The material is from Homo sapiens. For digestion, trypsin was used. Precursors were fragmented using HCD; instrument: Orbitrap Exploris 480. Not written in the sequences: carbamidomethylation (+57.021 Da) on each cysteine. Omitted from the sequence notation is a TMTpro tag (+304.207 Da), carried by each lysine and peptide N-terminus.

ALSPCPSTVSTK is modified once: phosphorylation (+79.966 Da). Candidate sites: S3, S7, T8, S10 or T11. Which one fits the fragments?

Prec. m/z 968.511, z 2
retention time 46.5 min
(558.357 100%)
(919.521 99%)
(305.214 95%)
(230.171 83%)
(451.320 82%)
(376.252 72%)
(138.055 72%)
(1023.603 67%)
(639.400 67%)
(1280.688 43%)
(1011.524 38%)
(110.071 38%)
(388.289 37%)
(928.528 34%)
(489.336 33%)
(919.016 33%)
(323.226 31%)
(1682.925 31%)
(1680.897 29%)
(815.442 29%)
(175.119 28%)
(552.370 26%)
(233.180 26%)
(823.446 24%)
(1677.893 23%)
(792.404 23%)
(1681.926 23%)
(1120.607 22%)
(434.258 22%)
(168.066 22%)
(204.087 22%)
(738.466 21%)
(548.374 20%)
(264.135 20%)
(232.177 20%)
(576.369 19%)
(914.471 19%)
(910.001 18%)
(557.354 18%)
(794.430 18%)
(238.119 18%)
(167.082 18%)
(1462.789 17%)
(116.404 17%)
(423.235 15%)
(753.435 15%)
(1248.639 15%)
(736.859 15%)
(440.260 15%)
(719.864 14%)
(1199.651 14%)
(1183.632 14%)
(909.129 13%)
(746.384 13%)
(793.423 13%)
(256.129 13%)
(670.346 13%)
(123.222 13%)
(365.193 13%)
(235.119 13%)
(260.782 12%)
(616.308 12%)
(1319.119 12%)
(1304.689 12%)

The signal assigned to y7 at 1023.603, y8 at 1183.632 and y9 at 1280.688 is compatible with S3 and not with S7. Judged by y7 at 1023.603, y8 at 1183.632 and y9 at 1280.688, the fit is to S3 and not to T8. The site that agrees with y3 at 639.400, y7 at 1023.603 and y9 at 1280.688 is S3 and not S10. The site of modification is S3; the peptide is ALS(+79.97)PCPSTVSTK.

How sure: secure
What each peak is: 558.357 [b3-H3PO4]; 919.521 [prec-H3PO4++]; 305.214 [whole tag]; 451.320 [y1]; 376.252 [b1]; 1023.603 [y7]; 639.400 [y3]; 1280.688 [y9]; 489.336 [b2]; 815.442 [b5-H3PO4]; 552.370 [y2]; 738.466 [y4]; 1462.789 [y11-H3PO4]; 1199.651 [b9-H3PO4]; 1183.632 [y8]